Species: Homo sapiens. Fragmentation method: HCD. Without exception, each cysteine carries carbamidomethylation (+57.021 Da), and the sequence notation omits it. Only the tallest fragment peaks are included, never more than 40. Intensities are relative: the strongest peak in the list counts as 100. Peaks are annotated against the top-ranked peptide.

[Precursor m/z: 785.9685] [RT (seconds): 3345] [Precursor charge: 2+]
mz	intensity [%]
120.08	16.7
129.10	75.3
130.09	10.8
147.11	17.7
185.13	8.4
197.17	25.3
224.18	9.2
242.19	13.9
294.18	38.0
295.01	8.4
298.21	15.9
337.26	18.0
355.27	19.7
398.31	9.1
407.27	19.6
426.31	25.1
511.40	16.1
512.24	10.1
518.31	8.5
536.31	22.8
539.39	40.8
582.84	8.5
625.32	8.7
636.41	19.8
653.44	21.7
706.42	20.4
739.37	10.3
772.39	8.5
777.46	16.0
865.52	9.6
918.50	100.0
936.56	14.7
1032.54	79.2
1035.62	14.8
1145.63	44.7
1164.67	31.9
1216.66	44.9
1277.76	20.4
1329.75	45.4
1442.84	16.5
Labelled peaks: 120.08: Imm-F | 129.10: y1-H2O | 130.09: y1-NH3 | 147.11: y1 | 185.13: internal LA | 224.18: b2-H2O | 242.19: b2 | 294.18: y2 | 298.21: internal LLA | 337.26: b3-H2O | 355.27: b3 | 398.31: a4 | 407.27: y3 | 426.31: b4 | 511.40: a5 | 512.24: internal PDAVE | 536.31: y4 | 539.39: b5 | 582.84: b11(2+) | 625.32: internal PDAVEL | 636.41: b6-NH3 | 653.44: b6 | 706.42: y6 | 777.46: parent-NH3(2+) | 865.52: b8 | 918.50: y8 | 936.56: b9 | 1032.54: y9 | 1035.62: b10 | 1145.63: y10 | 1164.67: b11 | 1216.66: y11 | 1277.76: b12 | 1329.75: y12 | 1442.84: y13
Proposed peptides:
#1 KLLALNPDAVELFK (prob. 99%)
Modified residues: none | Calculated monoisotopic mass: 1569.9130 Da | Matched intensity: 94% | Bond coverage: 12 of 13 | From protein: Ubiquitin-associated domain-containing protein 1 (UBAC1, Q9BSL1) | Organism: Homo sapiens | Precursor neutral mass: 1569.922 Da | Order not shown by the fragments: P7-D8